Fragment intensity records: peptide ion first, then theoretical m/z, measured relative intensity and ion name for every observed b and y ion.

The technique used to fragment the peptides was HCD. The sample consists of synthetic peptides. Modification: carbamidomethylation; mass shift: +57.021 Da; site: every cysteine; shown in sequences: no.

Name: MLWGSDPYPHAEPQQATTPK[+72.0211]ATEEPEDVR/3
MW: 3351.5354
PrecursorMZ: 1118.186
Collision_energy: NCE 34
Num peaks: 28
175.119 211 y1
245.132 115 b2
274.187 936 y2
389.214 72 y3
431.211 50 b3
488.233 97 b4
615.310 442 y5
671.828 345 y11 2+
690.292 55 b6
722.352 38 y12 2+
744.352 144 y6
873.395 99 y7
950.408 49 b8
974.443 338 y8
1045.480 394 y9
1153.548 42 y20 2+
1202.075 82 y21 2+
1240.581 47 b22 2+
1245.596 116 y10
1255.556 65 b11
1332.133 95 y23 2+
1342.649 999 y11
1384.599 152 b12
1443.696 136 y12
1544.744 147 y13
1609.710 50 b14
1615.781 65 y14
1968.951 74 y17

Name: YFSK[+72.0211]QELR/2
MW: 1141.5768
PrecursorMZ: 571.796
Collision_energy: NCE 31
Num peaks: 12
175.119 212 y1
273.156 16 y4 2+
288.203 267 y2
311.139 142 b2
398.171 41 b3
416.730 63 y6 2+
417.246 162 y3
545.304 234 y4
598.287 2 b4
745.420 155 y5
832.452 999 y6
979.521 178 y7

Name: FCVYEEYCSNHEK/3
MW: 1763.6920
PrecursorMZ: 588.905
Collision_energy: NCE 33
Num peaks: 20
147.113 740 y1
207.111 48 y3 2+
276.155 487 y2
308.106 878 b2
387.664 91 y6 2+
407.175 292 b3
413.214 363 y3
469.195 86 y7 2+
527.257 136 y4
533.717 146 y8 2+
598.238 87 y9 2+
614.289 535 y5
679.770 396 y10 2+
699.281 99 b5
729.304 156 y11 2+
774.320 999 y6
937.383 838 y7
1066.426 693 y8
1195.468 680 y9
1358.532 544 y10